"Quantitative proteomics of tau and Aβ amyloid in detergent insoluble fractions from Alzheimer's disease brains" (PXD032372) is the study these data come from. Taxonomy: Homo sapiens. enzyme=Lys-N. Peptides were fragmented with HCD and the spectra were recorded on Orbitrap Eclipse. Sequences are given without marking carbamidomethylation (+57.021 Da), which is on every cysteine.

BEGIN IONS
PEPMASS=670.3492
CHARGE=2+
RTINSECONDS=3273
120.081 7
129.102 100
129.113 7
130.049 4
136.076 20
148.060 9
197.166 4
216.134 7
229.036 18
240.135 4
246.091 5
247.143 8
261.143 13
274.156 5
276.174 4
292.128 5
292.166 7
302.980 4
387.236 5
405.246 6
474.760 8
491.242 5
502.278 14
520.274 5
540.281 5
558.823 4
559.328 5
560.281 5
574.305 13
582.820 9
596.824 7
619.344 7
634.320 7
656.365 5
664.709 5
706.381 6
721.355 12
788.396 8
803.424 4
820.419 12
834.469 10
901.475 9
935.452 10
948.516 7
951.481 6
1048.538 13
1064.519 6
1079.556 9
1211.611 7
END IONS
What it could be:
1. KYLDVSKNMLE [almost certain]
Theoretical neutral mass: 1338.6853 Da
Intensity explained: 44%
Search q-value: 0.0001
Protein's organism: Homo sapiens
Peak identities: [(148.060, "y1"), (261.143, "y2"), (634.320, "y5"), (721.355, "y6"), (820.419, "y7"), (935.452, "y8"), (1048.538, "y9"), (1211.611, "y10"), (292.166, "b2"), (405.246, "b3"), (520.274, "b4"), (619.344, "b5"), (706.381, "b6"), (834.469, "b7"), (948.516, "b8"), (474.760, "b8++"), (1079.556, "b9"), (540.281, "b9++"), (596.824, "b10++"), (130.049, "y1-H2O"), (274.156, "b2-H2O"), (387.236, "b3-H2O"), (216.134, "internal SK"), (246.091, "internal NM"), (136.076, "imm(Y)")]